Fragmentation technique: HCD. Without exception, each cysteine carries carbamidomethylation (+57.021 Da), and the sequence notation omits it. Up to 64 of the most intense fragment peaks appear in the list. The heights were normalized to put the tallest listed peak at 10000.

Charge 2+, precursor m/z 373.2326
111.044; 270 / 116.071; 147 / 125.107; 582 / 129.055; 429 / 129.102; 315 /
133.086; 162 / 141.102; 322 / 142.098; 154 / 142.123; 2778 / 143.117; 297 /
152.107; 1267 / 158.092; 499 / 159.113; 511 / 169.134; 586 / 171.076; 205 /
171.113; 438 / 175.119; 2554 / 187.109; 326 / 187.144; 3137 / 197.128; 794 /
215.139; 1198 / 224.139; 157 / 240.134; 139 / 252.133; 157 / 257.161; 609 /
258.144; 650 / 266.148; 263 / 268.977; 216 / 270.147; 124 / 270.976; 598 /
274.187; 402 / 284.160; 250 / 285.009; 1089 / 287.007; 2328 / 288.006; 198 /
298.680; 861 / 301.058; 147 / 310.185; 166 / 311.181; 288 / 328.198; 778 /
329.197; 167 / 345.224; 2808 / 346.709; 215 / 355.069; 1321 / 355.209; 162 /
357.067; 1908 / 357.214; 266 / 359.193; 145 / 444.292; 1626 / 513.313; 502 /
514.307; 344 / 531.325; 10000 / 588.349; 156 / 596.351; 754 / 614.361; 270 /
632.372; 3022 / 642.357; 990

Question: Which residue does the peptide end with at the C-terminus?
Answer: Residue: arginine (R).

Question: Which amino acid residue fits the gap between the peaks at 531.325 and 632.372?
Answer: The gap is 101.047, which matches threonine (T), residue mass 101.048.

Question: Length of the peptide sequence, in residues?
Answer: 7 residues.

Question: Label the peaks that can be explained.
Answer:
| m/z | ion |
|---|---|
| 143.12 | int(VA-CO) |
| 158.09 | y1-NH3 |
| 159.11 | int(SV-CO) |
| 171.11 | int(VA) |
| 175.12 | y1 |
| 187.11 | int(SV) |
| 187.14 | a2 |
| 197.13 | b2-H2O |
| 215.14 | b2 |
| 240.13 | int(SVA-H2O) |
| 257.16 | y2-NH3 |
| 258.14 | int(SVA) |
| 274.19 | y2 |
| 284.16 | b3-H2O |
| 328.20 | y3-NH3 |
| 345.22 | y3 |
| 357.21 | int(SVAV) |
| 359.19 | int(TSVA) |
| 444.29 | y4 |
| 513.31 | y5-H2O |
| 531.33 | y5 |
| 614.36 | y6-H2O |
| 632.37 | y6 |

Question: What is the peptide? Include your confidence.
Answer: {"LTSVAVR": 0.99}

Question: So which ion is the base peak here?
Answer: Ion y5 is the peak at m/z 531.325: the last 5 residues (SVAVR), charge 1+.